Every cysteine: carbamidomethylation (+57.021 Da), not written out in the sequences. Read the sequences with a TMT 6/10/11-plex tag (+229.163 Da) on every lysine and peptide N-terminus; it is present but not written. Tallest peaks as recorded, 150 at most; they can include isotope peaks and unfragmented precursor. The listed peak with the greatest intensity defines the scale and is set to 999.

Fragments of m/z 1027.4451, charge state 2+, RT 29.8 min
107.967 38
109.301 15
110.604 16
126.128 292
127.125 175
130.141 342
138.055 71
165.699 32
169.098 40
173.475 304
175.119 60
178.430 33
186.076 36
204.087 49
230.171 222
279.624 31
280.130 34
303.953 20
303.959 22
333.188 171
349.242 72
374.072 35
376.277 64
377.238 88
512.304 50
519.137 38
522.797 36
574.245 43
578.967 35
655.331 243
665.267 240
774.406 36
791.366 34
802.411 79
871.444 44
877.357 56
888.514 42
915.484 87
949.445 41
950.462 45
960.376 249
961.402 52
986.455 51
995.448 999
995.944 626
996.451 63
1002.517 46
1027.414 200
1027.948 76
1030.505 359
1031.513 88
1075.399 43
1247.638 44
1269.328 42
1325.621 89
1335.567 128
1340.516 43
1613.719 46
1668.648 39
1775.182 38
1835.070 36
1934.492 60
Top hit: FYDFLDM(ox)PDCGDASR
Probability correct: 99%
Modifications: oxidation on M7
Formula: C86[13C]4H129N20[15N]O30S2
Monoisotopic mass: 2052.8760 Da
Explained intensity: 68%
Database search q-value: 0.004
Protein match: Pherophorin domain-containing protein (CHLRE_09g389050v5, A0A2K3DDN3)
Protein positions: 1780-1794
Precursor neutral mass: 2052.876 Da
Residues whose order the peaks leave open: Y2-D3, P8-D9, C10-D12, A13-S14
Assigned peaks: 995.45 precursor-CH4SO^2+, 995.94 precursor-CH4SO^2+ M+1, 1030.51 b6, 130.14 tag reporter, 126.13 tag reporter, 655.33 b3, 665.27 y6, 230.17 tag ion, 127.13 tag reporter, 333.19 y3, 1335.57 y12-CH4SO, 1325.62 b9-CH4SO, 1031.51 b6 M+1, 377.24 b1, 915.48 b5, 802.41 b4, 349.24 a1, 996.45 precursor-CH4SO^2+ M+2, 175.12 y1, 877.36 y8, 512.30 a2, 1002.52 a6, 774.41 a4

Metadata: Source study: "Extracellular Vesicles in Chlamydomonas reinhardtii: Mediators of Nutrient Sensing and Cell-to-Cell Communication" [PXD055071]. Sampled organism(s): Chlamydomonas reinhardtii. Sample details: material: extracellular vesicles from culture medium. The protein sample was treated with trypsin for digestion. Setup: Orbitrap Fusion, HCD.